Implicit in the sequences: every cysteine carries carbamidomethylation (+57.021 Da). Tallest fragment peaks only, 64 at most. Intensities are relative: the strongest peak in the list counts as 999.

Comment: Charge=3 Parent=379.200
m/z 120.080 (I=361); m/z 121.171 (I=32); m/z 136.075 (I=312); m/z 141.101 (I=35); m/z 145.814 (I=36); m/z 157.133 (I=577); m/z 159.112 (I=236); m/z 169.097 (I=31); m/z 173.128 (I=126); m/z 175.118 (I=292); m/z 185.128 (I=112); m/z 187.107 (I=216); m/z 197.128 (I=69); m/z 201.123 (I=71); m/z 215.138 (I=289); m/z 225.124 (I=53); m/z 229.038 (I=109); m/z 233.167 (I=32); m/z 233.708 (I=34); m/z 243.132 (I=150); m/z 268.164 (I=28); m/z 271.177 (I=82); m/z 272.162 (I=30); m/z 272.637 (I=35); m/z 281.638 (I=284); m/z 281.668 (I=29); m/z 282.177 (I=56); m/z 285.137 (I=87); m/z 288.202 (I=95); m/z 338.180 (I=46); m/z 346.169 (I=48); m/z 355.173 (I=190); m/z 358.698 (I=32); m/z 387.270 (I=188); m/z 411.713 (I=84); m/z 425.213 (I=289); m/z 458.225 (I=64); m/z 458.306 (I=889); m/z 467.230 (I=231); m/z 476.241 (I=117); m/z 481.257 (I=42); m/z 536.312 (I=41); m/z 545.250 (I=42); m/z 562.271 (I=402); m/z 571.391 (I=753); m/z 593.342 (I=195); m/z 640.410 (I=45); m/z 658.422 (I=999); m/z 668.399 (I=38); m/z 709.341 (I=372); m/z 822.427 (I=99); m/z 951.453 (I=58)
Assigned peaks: 175.118 y1+, 338.180 y2+, 425.213 y3+, 562.271 y4+, 281.638 y4++, 709.341 y5+, 355.173 y5++, 822.427 y6+, 411.713 y6++, 951.453 y7+, 476.241 y7++, 185.128 b2+, 545.250 y4-NH3+, 272.637 y4-H2O++, 346.169 y5-H2O++, 467.230 y7-H2O++, 157.133 a2+, 215.138 int. IE-CO, 225.124 int. IE-H2O, 243.132 int. IE, 120.080 imm. F, 136.075 imm. Y
Candidates, best first:
1) AIELFHSYR [near certain]
PTMs: none | Formula: C53H78N14O14 | Calculated monoisotopic mass: 1134.5822 Da | Share of listed intensity explained: 48% | Cleavages seen: 7 of 8 | Observed mass: 1134.578 Da | Order taken from the database: A1-I2
Likely interfering peptide: VSIAVLR (2+, m/z 379.25): 187.107 b2+, 288.202 y2+, 387.270 y3+, 458.306 y4+, 571.391 y5+, 658.422 y6+

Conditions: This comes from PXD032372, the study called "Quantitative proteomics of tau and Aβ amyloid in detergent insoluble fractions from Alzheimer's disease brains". Sample source (organism): Homo sapiens. Conditions of this sample: material: frontal cortex; clinical group: Alzheimer's disease. Digestion: trypsin. Instrument = Orbitrap Eclipse; fragmentation = HCD.